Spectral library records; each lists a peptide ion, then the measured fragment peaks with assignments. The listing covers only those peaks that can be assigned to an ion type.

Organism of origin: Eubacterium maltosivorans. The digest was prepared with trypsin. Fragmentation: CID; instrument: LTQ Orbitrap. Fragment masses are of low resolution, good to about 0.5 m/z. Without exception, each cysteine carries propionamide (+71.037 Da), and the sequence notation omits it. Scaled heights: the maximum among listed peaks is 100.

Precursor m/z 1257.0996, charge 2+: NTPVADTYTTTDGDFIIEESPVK
```text
688.30 -- 7 = y6
699.17 -- 7 = b7
801.11 -- 67 = y7
844.35 -- 24 = b8-18
963.53 -- 15 = b9
1047.40 -- 12 = b10-17
1149.48 -- 17 = y21^2+
1233.38 -- 63 = y11
1348.36 -- 47 = y12
1550.74 -- 78 = y14
1651.60 -- 100 = y15
1814.88 -- 71 = y16
1915.58 -- 8 = y17
1936.76 -- 10 = b18-18
```
Estimated probability: 0.99

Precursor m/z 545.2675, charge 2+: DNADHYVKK
```text
230.14 -- 8 = b2
374.35 -- 3 = y3
416.25 -- 9 = b4
478.92 -- 16 = y8-18^2+
487.96 -- 51 = y8^2+
536.21 -- 100 = prec-18^2+
674.47 -- 20 = y5
675.37 -- 6 = y5 M+1
716.41 -- 12 = b6
789.39 -- 3 = y6
797.46 -- 2 = b7-18
815.31 -- 21 = b7
816.49 -- 10 = b7 M+1
860.48 -- 6 = y7
926.51 -- 2 = b8-17
943.30 -- 25 = b8
944.34 -- 12 = b8 M+1
```
Estimated probability: 0.99

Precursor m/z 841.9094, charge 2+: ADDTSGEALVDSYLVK
```text
522.20 -- 28 = y4
609.25 -- 23 = y5
658.20 -- 17 = b7-18
676.27 -- 27 = b7
724.42 -- 58 = y6
725.29 -- 7 = y6 M+1
729.18 -- 24 = b8-18
747.07 -- 16 = b8
823.53 -- 100 = y7
824.55 -- 34 = y7 M+1
832.78 -- 24 = prec-18^2+
860.39 -- 54 = b9
861.38 -- 16 = b9 M+1
936.57 -- 50 = y8
941.38 -- 23 = b10-18
959.21 -- 54 = b10
1007.62 -- 32 = y9
1074.22 -- 30 = b11
1136.61 -- 12 = y10
1193.42 -- 30 = y11
1280.63 -- 24 = y12
1437.39 -- 27 = b14
1518.49 -- 15 = b15-18
```
Estimated probability: 0.99